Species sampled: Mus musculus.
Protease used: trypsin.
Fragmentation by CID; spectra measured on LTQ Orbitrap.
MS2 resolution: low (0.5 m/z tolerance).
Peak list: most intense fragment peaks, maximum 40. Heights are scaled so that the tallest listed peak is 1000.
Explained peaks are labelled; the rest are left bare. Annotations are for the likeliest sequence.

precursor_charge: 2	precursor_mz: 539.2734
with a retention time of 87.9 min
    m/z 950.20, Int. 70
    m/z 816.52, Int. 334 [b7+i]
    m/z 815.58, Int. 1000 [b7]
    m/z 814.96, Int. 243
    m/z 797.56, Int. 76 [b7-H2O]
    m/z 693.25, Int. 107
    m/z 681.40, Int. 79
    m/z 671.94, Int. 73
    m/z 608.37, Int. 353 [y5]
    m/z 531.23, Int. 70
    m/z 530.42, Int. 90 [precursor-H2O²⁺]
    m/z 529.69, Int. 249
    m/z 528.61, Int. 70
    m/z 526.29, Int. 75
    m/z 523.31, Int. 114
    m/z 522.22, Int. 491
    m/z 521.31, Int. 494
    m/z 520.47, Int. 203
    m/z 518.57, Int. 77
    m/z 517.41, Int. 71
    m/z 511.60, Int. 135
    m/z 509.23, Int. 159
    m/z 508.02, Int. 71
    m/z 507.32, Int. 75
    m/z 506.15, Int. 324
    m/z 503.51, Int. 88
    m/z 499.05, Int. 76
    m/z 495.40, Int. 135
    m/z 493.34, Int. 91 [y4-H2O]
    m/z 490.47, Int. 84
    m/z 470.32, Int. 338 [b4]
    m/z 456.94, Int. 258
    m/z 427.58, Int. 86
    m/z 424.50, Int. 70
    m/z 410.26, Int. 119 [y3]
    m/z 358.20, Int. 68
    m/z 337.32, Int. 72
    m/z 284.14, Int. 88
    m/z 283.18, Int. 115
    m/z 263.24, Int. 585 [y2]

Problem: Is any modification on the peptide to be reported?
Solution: None to report.

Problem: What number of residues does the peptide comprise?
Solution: A total of 9 residues.

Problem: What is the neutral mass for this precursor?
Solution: Applying (m/z − 1.00728) × 2 yields 1076.532 Da.

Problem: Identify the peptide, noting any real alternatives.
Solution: SPVWPTFPF
Confidence: very strong, 99%

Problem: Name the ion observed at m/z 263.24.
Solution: The peak at m/z 263.24 belongs to y2, i.e. the last 2 residues (PF), charge 1+.

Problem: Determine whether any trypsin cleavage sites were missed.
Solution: Count: 0.

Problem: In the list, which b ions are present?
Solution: b4 and b7.

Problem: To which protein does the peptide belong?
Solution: Cold shock domain-containing protein C2 (Csdc2, Q91YQ3), residues 19 to 27.